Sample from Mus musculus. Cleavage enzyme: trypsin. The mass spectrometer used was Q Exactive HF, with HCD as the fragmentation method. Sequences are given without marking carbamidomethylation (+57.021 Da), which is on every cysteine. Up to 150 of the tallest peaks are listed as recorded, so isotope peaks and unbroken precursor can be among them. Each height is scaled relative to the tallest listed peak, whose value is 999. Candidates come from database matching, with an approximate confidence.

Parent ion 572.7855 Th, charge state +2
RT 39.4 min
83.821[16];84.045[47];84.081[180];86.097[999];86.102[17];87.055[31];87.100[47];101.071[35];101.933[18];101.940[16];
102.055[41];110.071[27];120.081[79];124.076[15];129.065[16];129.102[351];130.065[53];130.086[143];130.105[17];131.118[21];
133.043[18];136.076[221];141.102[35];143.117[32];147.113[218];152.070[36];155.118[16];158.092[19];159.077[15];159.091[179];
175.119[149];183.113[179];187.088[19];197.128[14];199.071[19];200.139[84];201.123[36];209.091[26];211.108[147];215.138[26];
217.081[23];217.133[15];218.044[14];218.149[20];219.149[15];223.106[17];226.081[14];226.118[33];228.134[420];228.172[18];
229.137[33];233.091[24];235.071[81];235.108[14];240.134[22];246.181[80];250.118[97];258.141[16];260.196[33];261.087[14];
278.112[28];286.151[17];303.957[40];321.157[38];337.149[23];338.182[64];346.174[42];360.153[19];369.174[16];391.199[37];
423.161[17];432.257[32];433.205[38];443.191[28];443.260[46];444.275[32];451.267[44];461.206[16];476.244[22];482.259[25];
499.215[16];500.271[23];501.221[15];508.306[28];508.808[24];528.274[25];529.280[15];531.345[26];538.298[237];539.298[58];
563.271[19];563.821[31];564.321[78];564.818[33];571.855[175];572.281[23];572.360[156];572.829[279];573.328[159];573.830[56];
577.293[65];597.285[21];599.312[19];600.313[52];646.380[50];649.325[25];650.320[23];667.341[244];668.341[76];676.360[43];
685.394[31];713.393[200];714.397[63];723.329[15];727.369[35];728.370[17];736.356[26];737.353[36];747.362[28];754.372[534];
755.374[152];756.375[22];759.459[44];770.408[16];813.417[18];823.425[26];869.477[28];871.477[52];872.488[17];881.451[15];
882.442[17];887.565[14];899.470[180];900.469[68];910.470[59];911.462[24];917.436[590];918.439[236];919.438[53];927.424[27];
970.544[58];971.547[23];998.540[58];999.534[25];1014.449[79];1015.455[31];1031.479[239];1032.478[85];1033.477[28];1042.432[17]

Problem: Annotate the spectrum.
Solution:
175.119 → y1 +R
338.182 → y2 +Y
451.267 → y3 +L
538.298 → y4 +S
667.341 → y5 +E
754.372 → y6 +S
917.436 → y7 +Y
1031.479 → y8 +N
228.134 → b2 +IN
391.199 → b3 +Y
158.092 → y1-NH3
321.157 → y2-NH3
649.325 → y5-H2O
650.320 → y5-NH3
736.356 → y6-H2O
737.353 → y6-NH3
369.174 → y6-NH3 2+
1014.449 → y8-NH3
211.108 → b2-NH3
461.206 → b4-NH3
200.139 → a2
183.113 → int(SL-H2O)
199.071 → int(SE-H2O)
201.123 → int(SL)
217.081 → int(SE)
250.118 → int(NY-CO)
278.112 → int(NY)
84.045 → imm. E-H2O
86.097 → imm. L/I
87.055 → imm. N
102.055 → imm. E
136.076 → imm. Y
87.100 → imm. L/I 13C
229.137 → b2 13C
539.298 → y4 13C
668.341 → y5 13C
755.374 → y6 13C
756.375 → y6 13C2
918.439 → y7 13C
919.438 → y7 13C2
1015.455 → y8-NH3 13C
1032.478 → y8 13C
1033.477 → y8 13C2

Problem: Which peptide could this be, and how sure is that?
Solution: INYSESLYR - 0.99
Likely interfering peptide: EEKIDLSAIK/2 at m/z 573.32, with y1 147.113, y2 260.196, b4 500.271, y6 646.380, y7 759.459, b9 999.534